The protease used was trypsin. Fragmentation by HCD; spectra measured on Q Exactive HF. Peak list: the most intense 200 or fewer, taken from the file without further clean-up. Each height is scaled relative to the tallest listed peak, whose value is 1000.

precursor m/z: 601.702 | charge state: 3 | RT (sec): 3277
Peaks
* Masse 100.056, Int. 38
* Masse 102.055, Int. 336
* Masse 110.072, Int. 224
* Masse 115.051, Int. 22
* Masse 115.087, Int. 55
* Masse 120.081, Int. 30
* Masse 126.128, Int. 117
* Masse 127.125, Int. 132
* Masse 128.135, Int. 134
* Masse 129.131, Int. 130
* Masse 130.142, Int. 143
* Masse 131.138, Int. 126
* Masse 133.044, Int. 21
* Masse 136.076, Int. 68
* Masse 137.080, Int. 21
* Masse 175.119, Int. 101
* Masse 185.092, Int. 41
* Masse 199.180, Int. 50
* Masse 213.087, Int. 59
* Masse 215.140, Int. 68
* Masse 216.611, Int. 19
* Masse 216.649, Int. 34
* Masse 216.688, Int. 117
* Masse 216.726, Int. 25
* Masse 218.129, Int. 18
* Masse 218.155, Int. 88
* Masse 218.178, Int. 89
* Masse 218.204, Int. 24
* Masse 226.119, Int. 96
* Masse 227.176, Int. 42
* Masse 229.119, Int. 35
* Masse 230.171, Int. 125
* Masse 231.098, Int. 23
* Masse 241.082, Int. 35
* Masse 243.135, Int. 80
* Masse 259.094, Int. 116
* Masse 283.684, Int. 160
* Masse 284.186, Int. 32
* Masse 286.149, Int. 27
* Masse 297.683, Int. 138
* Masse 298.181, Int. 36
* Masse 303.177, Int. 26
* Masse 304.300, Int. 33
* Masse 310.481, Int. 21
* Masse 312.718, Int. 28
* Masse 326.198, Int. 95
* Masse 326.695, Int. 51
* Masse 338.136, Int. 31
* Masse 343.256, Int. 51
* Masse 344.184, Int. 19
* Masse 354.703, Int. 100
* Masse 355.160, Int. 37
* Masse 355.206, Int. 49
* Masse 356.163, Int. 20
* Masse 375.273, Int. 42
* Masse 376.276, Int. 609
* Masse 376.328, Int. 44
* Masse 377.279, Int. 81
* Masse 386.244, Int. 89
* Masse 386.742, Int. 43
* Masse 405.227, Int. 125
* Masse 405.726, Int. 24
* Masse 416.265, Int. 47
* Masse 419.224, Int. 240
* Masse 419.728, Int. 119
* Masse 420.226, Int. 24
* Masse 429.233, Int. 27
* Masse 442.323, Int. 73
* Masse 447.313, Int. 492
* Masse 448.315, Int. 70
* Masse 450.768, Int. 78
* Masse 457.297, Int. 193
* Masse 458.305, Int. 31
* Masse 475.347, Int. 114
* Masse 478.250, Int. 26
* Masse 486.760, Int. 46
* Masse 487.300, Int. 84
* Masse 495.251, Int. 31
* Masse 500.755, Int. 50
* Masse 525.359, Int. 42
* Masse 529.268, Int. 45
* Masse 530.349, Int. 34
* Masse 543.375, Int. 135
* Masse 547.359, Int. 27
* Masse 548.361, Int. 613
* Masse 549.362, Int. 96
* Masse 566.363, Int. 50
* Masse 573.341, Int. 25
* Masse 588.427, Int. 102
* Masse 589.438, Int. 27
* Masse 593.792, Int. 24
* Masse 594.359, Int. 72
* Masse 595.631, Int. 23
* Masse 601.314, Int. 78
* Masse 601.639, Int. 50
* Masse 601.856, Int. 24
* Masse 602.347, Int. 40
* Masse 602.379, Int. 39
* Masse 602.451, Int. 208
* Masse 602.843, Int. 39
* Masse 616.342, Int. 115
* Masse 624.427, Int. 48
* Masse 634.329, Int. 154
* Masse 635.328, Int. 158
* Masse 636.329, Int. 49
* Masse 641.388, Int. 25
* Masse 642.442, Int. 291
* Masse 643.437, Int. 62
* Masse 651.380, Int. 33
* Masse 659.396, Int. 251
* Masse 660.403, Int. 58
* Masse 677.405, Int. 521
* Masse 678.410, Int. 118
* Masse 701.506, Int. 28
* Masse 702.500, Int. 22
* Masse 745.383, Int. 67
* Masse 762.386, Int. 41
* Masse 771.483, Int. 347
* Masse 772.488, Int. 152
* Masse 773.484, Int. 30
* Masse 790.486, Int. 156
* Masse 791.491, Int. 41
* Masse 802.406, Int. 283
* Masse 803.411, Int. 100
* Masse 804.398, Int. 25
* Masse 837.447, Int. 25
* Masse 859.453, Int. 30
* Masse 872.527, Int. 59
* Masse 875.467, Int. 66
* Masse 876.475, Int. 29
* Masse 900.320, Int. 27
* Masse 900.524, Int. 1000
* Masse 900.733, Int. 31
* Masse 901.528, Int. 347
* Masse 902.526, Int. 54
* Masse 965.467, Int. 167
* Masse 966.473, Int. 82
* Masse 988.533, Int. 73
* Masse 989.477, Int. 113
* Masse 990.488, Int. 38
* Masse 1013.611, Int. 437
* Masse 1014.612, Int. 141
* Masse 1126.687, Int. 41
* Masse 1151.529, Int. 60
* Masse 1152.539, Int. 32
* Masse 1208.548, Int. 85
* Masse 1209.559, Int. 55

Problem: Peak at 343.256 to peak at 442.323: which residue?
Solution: The interval measures 99.067 and matches valine (V), residue mass 99.068.

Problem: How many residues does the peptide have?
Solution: Number of residues: 12.

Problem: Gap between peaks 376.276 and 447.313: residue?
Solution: The peaks are 71.037 apart, matching alanine (A) with residue mass 71.037.

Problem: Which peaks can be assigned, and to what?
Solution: y1 +K[TMT6plex] 376.276, y2 +A 447.313, y3 +T 548.361, y4 +E 677.405, y5 +L 790.486, b1 +[TMT6plex]-L 343.256, b2 +V 442.323, b3 +T 543.375, b4 +V 642.442, b5 +E 771.483, b6 +E 900.524, b7 +L 1013.611, b8 +L 1126.687, y3-H2O 530.349, y4-H2O 659.396, b3-H2O 525.359, b4-H2O 624.427, a6 872.527, int LL-CO 199.180, int ET-H2O 213.087, int EL-CO 215.140, int LL 227.176, int VE 229.119, int ET 231.098, int EE-H2O 241.082, int EL 243.135, int EE 259.094, int LET 344.184, int VTVE 429.233, imm(E) 102.055, intact tag 230.171, reporter ion 126.128, reporter ion 127.125, reporter ion 128.135, reporter ion 129.131, reporter ion 130.142, reporter ion 131.138, y1+i 377.279, y2+i 448.315, y3+i 549.362, y4-H2O+i 660.403, y4+i 678.410, b5+i 772.488, y5+i 791.491, b6+i 901.528, b6+2i 902.526, b7+i 1014.612

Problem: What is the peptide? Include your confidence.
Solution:
1) [TMT6plex]-LVTVEELLETAK[TMT6plex]	very high, 99%
Probably co-isolated: [TMT6plex]-IGGHGGEYGEEALQR (3+), giving y1 175.119, y2 303.177, y3 416.265, b3 457.297, y4 487.300, b4 594.359, y5 616.342, b5 651.380, y6 745.383, y7 802.406, b7 837.447, y8 965.467, y10 1151.529, y11 1208.548